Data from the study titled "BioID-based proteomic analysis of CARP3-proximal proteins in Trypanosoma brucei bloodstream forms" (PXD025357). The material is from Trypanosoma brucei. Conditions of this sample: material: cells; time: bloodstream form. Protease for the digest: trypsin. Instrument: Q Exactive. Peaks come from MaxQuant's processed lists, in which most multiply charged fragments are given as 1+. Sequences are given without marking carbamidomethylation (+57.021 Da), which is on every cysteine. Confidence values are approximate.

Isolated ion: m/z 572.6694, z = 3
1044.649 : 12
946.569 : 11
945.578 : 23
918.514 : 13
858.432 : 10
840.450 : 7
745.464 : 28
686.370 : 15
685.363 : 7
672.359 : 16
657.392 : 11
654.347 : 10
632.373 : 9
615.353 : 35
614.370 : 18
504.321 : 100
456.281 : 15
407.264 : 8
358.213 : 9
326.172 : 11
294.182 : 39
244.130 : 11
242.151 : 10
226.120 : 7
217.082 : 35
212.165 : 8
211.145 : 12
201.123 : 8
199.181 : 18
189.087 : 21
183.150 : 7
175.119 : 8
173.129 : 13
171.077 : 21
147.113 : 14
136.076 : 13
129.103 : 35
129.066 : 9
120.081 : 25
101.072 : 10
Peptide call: TDVDKLVSLLQPLFK
Probability: 99%
Molecular formula: C80H134N18O23
Calculated mass: 1714.9869 Da
Error: -0.3 ppm
Backbone bonds with an ion: 9 of 14
Measured neutral mass: 1714.986 Da
Annotated peaks: 147.11 [y(1)] | 294.18 [y(2)] | 407.26 [y(3)] | 504.32 [y(4)] | 632.37 [y(5)] | 745.46 [y(6)] | 945.58 [y(8)] | 1044.65 [y(9)] | 217.08 [b(2)] | 672.36 [b(6)] | 129.10 [y(1)-H2O] | 615.35 [y(5)-NH3] | 654.35 [b(6)-H2O] | 840.45 [b(8)-H2O] | 189.09 [a(2)] | 173.13 [internal-SL-CO] | 183.15 [internal-PL-CO] | 201.12 [internal-SL] | 211.15 [internal-PL] | 226.12 [internal-QP] | 242.15 [internal-LQ] | 244.13 [internal-DK] | 358.21 [internal-PLF] | 456.28 [internal-VDKL] | 101.07 [imm. Q] | 120.08 [imm. F]